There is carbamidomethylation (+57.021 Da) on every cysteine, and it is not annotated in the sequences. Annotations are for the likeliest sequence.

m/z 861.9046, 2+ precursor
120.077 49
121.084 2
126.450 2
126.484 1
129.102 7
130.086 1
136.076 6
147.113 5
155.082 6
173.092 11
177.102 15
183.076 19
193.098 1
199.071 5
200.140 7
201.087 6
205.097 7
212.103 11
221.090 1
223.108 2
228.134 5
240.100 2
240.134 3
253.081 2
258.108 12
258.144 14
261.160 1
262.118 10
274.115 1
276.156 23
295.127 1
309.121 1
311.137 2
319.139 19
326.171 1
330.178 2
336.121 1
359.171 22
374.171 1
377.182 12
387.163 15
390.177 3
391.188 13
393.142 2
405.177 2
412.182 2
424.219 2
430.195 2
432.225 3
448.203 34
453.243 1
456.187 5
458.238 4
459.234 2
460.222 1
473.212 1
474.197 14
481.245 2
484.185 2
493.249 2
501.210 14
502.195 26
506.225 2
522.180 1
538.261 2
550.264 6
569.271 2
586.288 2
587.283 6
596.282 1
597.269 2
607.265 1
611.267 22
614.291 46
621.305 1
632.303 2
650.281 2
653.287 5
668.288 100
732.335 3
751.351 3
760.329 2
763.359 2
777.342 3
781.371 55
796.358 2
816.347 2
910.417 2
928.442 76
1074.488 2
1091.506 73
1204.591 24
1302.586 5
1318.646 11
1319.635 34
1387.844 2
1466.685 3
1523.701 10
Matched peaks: 147.113: y1 +K | 276.156: y2 +E | 448.203: y4 +GD | 611.267: y5 +Y | 668.288: y6 +G | 781.371: y7 +L | 928.442: y8 +F | 1091.506: y9 +Y | 1204.591: y10 +L | 201.087: b2 +EA | 258.108: b3 +G | 405.177: b4 +F | 632.303: b6 +NL | 129.102: y1-H2O | 130.086: y1-NH3 | 258.144: y2-H2O | 430.195: y4-H2O | 650.281: y6-H2O | 763.359: y7-H2O | 183.076: b2-H2O | 240.100: b3-H2O | 387.163: b4-H2O | 501.210: b5-H2O | 502.195: b5-NH3 | 614.291: b6-H2O | 173.092: a2 | 377.182: a4 | 177.102: int GF-CO | 193.098: int GY-CO | 200.140: int NL-CO | 205.097: int GF | 221.090: int GY | 228.134: int NL | 261.160: int FL | 262.118: int FN | 311.137: int YF | 319.139: int GFN | 336.121: int YGD | 390.177: int AGFN | 393.142: int GYGD | 432.225: int GFNL | 481.245: int YFLG | 136.076: Y immonium
First choice: EAGFNLYFLGYGDEK - 99%
Modified residues: none | Calculated monoisotopic mass: 1721.7937 Da | Neutral mass: 1721.795 Da

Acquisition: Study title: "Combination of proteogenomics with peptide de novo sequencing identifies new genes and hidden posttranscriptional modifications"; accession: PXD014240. Sampled organism(s): Sordaria macrospora. Experimental condition: strain: R19027 (wild type); genotype: wild type; genome: PRJNA391581; material: mycelium; time: 7 days; medium: BMM liquid medium; method: trypsin digestion, pH 8. Protease for the digest: trypsin.